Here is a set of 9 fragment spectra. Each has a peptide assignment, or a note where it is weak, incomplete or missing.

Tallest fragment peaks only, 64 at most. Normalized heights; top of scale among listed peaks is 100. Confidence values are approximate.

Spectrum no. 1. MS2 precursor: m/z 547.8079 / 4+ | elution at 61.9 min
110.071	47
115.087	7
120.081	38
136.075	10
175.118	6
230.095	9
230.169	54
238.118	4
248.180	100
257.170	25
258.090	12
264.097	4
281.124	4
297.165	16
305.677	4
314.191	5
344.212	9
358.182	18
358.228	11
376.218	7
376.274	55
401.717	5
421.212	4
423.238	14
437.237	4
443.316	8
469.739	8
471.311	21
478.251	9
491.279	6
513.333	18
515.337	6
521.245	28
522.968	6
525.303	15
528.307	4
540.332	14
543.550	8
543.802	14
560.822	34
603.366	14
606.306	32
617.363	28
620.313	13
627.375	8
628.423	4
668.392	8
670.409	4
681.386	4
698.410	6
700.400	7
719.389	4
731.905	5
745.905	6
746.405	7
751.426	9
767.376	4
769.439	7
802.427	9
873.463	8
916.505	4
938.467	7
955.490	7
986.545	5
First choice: (+229.16)-VGPGFDAALQVSAAIGTNLR with an M+2 precursor
Match confidence: unlikely
Not ruled out: (+229.16)-ESRGSVLEPEGTVEIK(+229.16), unlikely
Peak identities for the first candidate:
175.12	y1+
540.33	b4+
802.43	b6+
873.46	b7+
120.08	imm. F
230.17	cleaved tag

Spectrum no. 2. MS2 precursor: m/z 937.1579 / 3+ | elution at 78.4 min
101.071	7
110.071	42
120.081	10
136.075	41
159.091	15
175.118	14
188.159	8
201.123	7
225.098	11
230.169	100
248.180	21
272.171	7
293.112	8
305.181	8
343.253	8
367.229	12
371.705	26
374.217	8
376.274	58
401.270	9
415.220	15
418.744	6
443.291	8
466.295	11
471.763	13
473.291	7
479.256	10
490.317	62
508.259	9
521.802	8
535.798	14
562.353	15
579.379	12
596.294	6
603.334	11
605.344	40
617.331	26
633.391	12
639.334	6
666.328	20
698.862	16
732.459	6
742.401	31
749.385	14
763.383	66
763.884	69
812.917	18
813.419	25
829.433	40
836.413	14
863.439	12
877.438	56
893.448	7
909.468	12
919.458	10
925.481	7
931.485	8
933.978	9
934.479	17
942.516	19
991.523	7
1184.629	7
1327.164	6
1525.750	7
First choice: (+229.16)-GRWPGSSLYYEVEILSHDNK(+229.16) with an M+1 precursor
Match confidence: confident
Peak identities:
376.27	y1+
490.32	y2+
605.34	y3+
742.40	y4+
371.71	y4++
829.43	y5+
415.22	y5++
942.52	y6+
471.76	y6++
443.29	b2+
479.26	b7++
535.80	b8++
617.33	b9++
698.86	b10++
1525.75	b11+
763.38	b11++
812.92	b12++
877.44	b13++
933.98	b14++
473.29	y2-NH3+
201.12	internal-SL
225.10	internal-SH
293.11	internal-YE
110.07	imm. H
136.08	imm. Y
159.09	imm. W
230.17	cleaved tag
763.88	b11++ 13C
813.42	b12++ 13C
934.48	b14++ 13C

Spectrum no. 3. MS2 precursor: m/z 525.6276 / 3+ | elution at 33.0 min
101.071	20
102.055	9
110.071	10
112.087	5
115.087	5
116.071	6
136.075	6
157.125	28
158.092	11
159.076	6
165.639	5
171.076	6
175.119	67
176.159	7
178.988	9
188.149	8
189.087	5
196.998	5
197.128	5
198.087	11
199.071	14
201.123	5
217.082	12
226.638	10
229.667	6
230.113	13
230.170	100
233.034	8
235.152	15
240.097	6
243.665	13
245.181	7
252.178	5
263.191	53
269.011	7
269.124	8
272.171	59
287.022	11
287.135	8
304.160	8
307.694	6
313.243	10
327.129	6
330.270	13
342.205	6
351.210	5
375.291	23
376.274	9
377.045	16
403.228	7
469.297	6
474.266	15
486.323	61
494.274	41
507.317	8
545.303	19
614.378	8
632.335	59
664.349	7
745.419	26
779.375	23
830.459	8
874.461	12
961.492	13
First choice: K(+229.16)QQSEISAAVER
Match confidence: likely
Not ruled out: (+229.16)-KQQSEISAAVER, unlikely
Peak identities for the first candidate:
175.12	y1+
304.16	y2+
403.23	y3+
474.27	y4+
545.30	y5+
632.34	y6+
745.42	y7+
874.46	y8+
961.49	y9+
486.32	b2+
243.67	b2++
614.38	b3+
307.69	b3++
351.21	b4++
830.46	b5+
158.09	y1-NH3+
287.14	y2-NH3+
469.30	b2-NH3+
235.15	b2-NH3++
342.21	b4-H2O++
330.27	a1+
230.11	internal-SAA
101.07	imm. Q
102.06	imm. E
112.09	imm. R-NH3
230.17	cleaved tag

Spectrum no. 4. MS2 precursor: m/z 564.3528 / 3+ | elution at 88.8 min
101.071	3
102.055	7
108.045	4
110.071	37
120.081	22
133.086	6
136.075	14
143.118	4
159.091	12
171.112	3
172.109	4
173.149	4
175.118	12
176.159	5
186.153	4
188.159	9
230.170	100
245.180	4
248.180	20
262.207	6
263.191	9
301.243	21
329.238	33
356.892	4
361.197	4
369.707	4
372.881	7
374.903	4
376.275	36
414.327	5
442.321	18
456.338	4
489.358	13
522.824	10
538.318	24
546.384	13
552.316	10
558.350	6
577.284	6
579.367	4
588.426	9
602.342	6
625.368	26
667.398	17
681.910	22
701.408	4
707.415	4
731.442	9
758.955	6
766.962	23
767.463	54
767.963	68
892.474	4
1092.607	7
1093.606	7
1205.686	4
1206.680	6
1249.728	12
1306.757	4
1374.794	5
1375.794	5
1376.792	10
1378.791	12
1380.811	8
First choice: (+229.16)-VLPSIVNEVLK(+229.16) with a sodium ion in place of a proton (+21.982 Da) (unlocalised)
Match confidence: probable
Peak identities:
376.28	y1+
489.36	y2+
245.18	y2++
588.43	y3+
1249.73	y9+
625.37	y9++
681.91	y10++
329.24	b1+
442.32	b2+
301.24	a1+
414.33	a2+
558.35	parent-H2O+++
230.17	cleaved tag

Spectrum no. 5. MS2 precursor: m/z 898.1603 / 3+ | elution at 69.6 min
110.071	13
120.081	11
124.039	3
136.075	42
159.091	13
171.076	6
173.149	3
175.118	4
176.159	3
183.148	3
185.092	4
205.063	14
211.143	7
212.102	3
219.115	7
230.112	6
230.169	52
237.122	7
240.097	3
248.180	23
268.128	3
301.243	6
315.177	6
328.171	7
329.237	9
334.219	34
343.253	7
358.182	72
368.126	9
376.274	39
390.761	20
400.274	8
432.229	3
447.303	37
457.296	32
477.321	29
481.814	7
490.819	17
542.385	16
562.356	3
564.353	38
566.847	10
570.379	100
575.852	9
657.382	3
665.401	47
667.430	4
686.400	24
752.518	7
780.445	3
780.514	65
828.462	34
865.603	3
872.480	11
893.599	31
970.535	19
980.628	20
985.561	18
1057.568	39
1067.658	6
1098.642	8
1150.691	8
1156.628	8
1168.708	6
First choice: (+229.16)-VAGLPLISSTYGM(+15.99)VSAAYTSTK(+229.16) with an M+1 precursor
Match confidence: confident
Peak identities:
376.27	y1+
477.32	y2+
564.35	y3+
665.40	y4+
828.46	y5+
970.54	y7+
1057.57	y8+
1156.63	y9+
329.24	b1+
400.27	b2+
457.30	b3+
570.38	b4+
667.43	b5+
780.51	b6+
893.60	b7+
980.63	b8+
1067.66	b9+
1168.71	b10+
1150.69	b10-H2O+
301.24	a1+
542.39	a4+
752.52	a6+
865.60	a7+
183.15	internal-LP-CO
205.06	internal-GM(+15.99)
211.14	internal-LP
212.10	internal-SAA-H2O
230.11	internal-SAA
368.13	internal-YGM(+15.99)
136.08	imm. Y
230.17	cleaved tag

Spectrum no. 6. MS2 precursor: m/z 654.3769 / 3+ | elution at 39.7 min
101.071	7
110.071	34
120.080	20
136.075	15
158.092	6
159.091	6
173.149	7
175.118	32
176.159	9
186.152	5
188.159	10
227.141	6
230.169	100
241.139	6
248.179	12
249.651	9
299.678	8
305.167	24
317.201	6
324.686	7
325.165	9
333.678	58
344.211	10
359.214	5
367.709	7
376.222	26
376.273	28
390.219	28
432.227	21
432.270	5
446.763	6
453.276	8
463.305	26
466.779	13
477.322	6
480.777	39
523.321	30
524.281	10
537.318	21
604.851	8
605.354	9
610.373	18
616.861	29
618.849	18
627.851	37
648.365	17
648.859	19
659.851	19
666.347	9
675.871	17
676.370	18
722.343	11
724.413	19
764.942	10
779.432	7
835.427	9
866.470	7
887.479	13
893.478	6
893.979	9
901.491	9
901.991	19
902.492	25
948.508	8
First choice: (+229.16)-SDK(+229.16)GNLYNFSK(+229.16) with an M+1 precursor
Match confidence: confident
Peak identities:
376.27	y1+
463.31	y2+
610.37	y3+
724.41	y4+
887.48	y5+
764.94	y9++
317.20	b1+
432.23	b2+
480.78	b5++
537.32	b6++
618.85	b7++
675.87	b8++
648.37	parent-NH3+++
120.08	imm. F
136.08	imm. Y
230.17	cleaved tag
676.37	b8++ 13C

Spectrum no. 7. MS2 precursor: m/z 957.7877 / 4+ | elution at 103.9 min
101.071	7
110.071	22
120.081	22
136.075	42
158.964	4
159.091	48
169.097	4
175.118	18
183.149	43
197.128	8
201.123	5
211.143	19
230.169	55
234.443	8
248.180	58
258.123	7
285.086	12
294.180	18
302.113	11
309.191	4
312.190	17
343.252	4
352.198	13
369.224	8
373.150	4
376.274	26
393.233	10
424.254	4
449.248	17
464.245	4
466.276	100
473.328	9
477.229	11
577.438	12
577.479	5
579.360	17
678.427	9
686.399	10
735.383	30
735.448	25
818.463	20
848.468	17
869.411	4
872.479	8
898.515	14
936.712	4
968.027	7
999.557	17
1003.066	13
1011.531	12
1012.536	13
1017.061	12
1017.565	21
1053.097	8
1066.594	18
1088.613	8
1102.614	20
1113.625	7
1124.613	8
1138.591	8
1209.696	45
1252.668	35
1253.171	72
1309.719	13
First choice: (+229.16)-YLNDLYILELRPGSGVVAWDIPITYGVLPPPR with an M+2 precursor
Match confidence: confident
Peak identities:
175.12	y1+
369.22	y3+
466.28	y4+
579.36	y5+
678.43	y6+
735.45	y7+
898.52	y8+
999.56	y9+
1209.70	y11+
393.23	b1+
735.38	b4+
848.47	b5+
1011.53	b6+
1124.61	b7+
818.46	b11++
1017.06	b16++
1066.59	b17++
1252.67	b20++
352.20	y3-NH3+
449.25	y4-NH3+
183.15	internal-IP-CO
211.14	internal-IP
258.12	internal-AW
294.18	internal-PIT-H2O
302.11	internal-WD
312.19	internal-PIT
373.15	internal-AWD
136.08	imm. Y
159.09	imm. W
230.17	cleaved tag
1012.54	b6+ 13C
1017.57	b16++ 13C
1253.17	b20++ 13C

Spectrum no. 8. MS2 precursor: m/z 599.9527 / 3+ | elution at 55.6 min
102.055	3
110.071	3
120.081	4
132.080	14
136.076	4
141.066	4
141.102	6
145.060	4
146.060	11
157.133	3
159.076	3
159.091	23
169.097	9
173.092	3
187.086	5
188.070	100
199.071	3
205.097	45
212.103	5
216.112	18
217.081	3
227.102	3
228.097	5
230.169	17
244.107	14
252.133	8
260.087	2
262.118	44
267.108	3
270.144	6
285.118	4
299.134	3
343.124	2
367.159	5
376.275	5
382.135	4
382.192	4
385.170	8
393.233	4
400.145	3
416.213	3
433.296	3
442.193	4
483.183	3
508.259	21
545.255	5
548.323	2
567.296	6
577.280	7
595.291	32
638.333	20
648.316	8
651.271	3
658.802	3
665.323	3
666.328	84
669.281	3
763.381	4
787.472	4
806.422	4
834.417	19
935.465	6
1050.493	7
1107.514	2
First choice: (+229.16)-YDSAPATDGSGTALGW
Match confidence: confident
Peak identities:
205.10	y1+
262.12	y2+
393.23	b1+
508.26	b2+
595.29	b3+
666.33	b4+
763.38	b5+
834.42	b6+
935.47	b7+
1050.49	b8+
1107.51	b9+
187.09	y1-H2O+
244.11	y2-H2O+
577.28	b3-H2O+
648.32	b4-H2O+
567.30	a3+
638.33	a4+
806.42	a6+
141.07	internal-SA-H2O
141.10	internal-AP-CO
145.06	internal-GS
159.08	internal-SA
169.10	internal-AP
173.09	internal-AT
199.07	internal-TD-H2O
217.08	internal-TD
252.13	internal-PAT-H2O
260.09	internal-DGS
270.14	internal-PAT
385.17	internal-PATD
442.19	internal-PATDG
136.08	imm. Y
159.09	imm. W
230.17	cleaved tag

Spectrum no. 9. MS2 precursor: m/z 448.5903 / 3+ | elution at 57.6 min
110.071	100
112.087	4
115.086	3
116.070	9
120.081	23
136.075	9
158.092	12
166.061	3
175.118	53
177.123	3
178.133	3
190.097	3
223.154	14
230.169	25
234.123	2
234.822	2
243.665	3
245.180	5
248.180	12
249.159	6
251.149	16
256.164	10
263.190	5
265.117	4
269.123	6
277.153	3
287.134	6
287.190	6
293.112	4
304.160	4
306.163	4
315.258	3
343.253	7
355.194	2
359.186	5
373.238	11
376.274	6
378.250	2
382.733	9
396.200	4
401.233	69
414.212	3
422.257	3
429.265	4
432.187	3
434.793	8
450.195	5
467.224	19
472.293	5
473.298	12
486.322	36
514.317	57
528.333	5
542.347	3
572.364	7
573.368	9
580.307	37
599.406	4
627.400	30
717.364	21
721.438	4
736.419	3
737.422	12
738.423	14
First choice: (+229.16)-GNILHLYER
Match confidence: confident
Peak identities:
175.12	y1+
304.16	y2+
467.22	y3+
580.31	y4+
717.36	y5+
359.19	y5++
287.19	b1+
401.23	b2+
514.32	b3+
627.40	b4+
382.73	b5++
158.09	y1-NH3+
287.13	y2-NH3+
450.20	y3-NH3+
373.24	a2+
486.32	a3+
599.41	a4+
223.15	internal-LH-CO
249.16	internal-LY-CO
251.15	internal-LH
265.12	internal-YE-CO
277.15	internal-LY
293.11	internal-YE
414.21	internal-HLY
110.07	imm. H
112.09	imm. R-NH3
136.08	imm. Y
230.17	cleaved tag

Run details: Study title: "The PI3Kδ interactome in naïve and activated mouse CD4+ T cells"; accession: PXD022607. Organism(s): Mus musculus. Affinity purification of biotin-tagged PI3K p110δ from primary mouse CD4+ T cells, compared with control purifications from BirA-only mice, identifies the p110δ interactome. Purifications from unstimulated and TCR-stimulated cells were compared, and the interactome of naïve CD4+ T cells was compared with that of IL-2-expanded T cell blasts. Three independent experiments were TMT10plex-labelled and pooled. Recorded for this sample: material: CD4+ T cell blasts; extract: streptavidin affinity purification; mixed: p110δ-AviTag vs control pull-down, unstimulated vs TCR-stimulated. Digestion of the proteins employed trypsin. Setup: Q Exactive Plus, HCD.